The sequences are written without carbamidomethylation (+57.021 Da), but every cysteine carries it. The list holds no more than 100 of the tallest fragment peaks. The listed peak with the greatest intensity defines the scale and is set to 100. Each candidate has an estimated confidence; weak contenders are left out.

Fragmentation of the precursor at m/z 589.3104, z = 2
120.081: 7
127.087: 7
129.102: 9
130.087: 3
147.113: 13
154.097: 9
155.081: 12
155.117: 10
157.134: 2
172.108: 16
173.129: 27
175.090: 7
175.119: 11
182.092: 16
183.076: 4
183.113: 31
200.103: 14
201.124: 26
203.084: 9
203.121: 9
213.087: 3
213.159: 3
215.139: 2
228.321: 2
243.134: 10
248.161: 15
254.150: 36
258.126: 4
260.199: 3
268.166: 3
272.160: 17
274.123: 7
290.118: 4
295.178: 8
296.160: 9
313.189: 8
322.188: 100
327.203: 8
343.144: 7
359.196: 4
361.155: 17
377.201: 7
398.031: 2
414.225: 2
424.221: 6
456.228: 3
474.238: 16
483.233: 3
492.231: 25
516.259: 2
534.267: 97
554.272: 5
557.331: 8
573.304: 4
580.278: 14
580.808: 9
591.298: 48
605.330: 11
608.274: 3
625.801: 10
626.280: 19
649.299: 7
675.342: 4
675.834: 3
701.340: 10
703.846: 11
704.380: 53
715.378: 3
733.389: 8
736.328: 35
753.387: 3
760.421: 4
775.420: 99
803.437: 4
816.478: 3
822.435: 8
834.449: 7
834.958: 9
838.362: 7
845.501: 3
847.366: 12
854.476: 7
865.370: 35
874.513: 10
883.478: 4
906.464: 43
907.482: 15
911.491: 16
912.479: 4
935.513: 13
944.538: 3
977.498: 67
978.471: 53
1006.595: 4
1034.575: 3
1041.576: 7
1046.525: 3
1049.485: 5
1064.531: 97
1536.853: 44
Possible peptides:
1) ISAMAIVDETK | 99%
Calculated monoisotopic mass: 1176.6060 Da; Bond coverage: 10 of 10; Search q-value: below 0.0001; Precursor neutral mass: 1176.606 Da; Stretches of unproven order: none
Matched peaks: y7 = 775.42, y10 = 1064.53, y9 = 977.50, y6 = 704.38, y5 = 591.30, y8 = 906.46, b3-H2O = 254.15, b2-H2O = 183.11, a2 = 173.13, b2 = 201.12, y4 = 492.23, int SAMA = 361.16, b3 = 272.16, b5 = 474.24, y2 = 248.16, y1 = 147.11, int AM = 203.08, y1-H2O = 129.10, int AM-CO = 175.09, int AMA = 274.12, y3 = 377.20, y3-H2O = 359.20, int SAM = 290.12, y1-NH3 = 130.09, int IV = 213.16, y10-H2O = 1046.53, b5-H2O = 456.23

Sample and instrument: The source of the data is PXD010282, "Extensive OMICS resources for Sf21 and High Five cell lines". The study's record names Spodoptera frugiperda and Trichoplusia ni. Sample conditions: strain: High Five; material: cells; extract: tryptic peptides, high pH reversed-phase prefractionated; method: MaxQuant Andromeda peak list, HCD FTMS. Proteolysis was carried out with trypsin. Multiply charged fragments may be listed at their singly charged m/z, since the data were charge-deconvoluted.